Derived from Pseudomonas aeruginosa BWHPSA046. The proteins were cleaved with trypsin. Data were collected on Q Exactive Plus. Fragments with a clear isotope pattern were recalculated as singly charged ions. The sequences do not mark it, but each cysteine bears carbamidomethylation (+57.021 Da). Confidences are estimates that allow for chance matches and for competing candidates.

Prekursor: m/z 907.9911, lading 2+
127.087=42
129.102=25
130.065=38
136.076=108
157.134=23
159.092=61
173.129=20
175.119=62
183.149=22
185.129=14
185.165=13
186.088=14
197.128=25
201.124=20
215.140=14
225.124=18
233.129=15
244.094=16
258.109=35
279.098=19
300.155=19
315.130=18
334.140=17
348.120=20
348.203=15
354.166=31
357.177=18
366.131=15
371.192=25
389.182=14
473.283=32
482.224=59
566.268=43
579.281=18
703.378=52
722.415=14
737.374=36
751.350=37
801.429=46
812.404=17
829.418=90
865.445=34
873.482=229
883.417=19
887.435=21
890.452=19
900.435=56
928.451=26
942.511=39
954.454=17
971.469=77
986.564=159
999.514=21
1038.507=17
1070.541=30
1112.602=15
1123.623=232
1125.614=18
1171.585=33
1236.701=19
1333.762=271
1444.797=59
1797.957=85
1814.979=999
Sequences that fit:
* [Gln->pyro-Glu]-QIEQPLHLGITEAGGLR	99%
Share of listed intensity explained: 70% | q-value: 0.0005 | Taxon: Pseudomonas aeruginosa | Stretches of unproven order: Q1-I2, T11-E12, A13-L16
Assigned peaks:
y1 +R: 175.119
y5: 473.283
y7 +TE: 703.378
y9 +GI: 873.482
y10 +L: 986.564
y11 +H: 1123.623
y12 +L: 1236.701
y13 +P: 1333.762
b2 +[Gln->pyro-Glu]-QI: 225.124
b3 +E: 354.166
b4 +Q: 482.224
b5 +P: 579.281
b7 +LH: 829.418
b8 +L: 942.511
b9 +G: 999.514
b10 +I: 1112.602
y14-NH3: 1444.797
y14-H2O(2+): 722.415
b7-NH3: 812.404
a2: 197.128
a7: 801.429
precursor: 1814.979
int AGG: 186.088
int EAG: 258.109
int EAGG: 315.130
int PLH: 348.203
int IEQ: 371.192